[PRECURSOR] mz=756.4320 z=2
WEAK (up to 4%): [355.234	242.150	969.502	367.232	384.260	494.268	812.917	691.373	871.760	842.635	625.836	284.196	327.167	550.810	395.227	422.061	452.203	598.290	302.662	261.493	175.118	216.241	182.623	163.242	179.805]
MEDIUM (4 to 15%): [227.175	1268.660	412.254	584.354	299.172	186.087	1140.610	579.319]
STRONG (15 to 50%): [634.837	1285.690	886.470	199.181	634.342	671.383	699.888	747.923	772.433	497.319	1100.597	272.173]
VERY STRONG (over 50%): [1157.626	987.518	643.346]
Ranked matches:
- LLQGLTNTSSPKPR (0.99)
PTMs: none
Molecular formula: C65H114N20O21
Calculated monoisotopic mass: 1510.8467 Da
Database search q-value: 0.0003
Measured neutral mass: 1510.849 Da
Order not shown by the fragments: P11-K12
Labelled peaks:
175.12	y_1
272.17	y_2
497.32	y_4
584.35	y_5
671.38	y_6
772.43	y_7
886.47	y_8
987.52	y_9
494.27	y_9(2+)
1100.60	y_10
550.81	y_10(2+)
1157.63	y_11
579.32	y_11(2+)
1285.69	y_12
643.35	y_12(2+)
699.89	y_13(2+)
227.18	b_2
355.23	b_3
412.25	b_4
969.50	y_9-H2O
1140.61	y_11-NH3
1268.66	y_12-NH3
634.34	y_12-H2O(2+)
634.84	y_12-NH3(2+)
691.37	y_13-NH3(2+)
395.23	b_4-NH3
199.18	a_2
384.26	a_4
747.92	precursor-NH3(2+)
186.09	internal QG
242.15	internal LQ
299.17	internal LQG

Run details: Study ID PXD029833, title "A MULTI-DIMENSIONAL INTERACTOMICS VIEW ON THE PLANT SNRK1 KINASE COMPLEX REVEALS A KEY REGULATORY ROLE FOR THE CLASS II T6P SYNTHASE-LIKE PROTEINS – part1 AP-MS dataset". The sample material stems from Arabidopsis thaliana. Enzyme used for proteolysis: trypsin.